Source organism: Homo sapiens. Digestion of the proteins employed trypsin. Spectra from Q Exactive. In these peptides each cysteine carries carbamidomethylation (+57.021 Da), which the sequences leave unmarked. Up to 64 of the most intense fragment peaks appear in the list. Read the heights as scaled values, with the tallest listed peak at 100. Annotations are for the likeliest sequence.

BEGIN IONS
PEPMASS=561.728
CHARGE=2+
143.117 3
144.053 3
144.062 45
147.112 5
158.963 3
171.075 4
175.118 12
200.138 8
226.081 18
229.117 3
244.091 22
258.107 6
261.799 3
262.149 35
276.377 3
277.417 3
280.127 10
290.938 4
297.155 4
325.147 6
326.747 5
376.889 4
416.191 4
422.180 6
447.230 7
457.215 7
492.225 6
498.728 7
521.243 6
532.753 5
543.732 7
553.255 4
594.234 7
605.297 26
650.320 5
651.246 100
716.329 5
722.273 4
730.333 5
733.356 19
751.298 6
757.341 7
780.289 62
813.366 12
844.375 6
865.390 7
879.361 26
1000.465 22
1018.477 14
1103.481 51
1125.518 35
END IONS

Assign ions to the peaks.
y1 +R (175.118) | y2 +S (262.149) | y3 +C (422.180) | y6 +GGD (651.246) | y7 +E (780.289) | y8 +V (879.361) | b2 +EN (244.091) | b2-18 (226.081) | b3-18 (325.147) | VE internal (229.117)

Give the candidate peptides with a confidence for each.
ENVEGGDCSR
Reliability: very high

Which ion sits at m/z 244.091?
You are looking at b2 at m/z 244.091, which corresponds to the first 2 residues (EN), charge 1+.

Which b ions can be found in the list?
b2.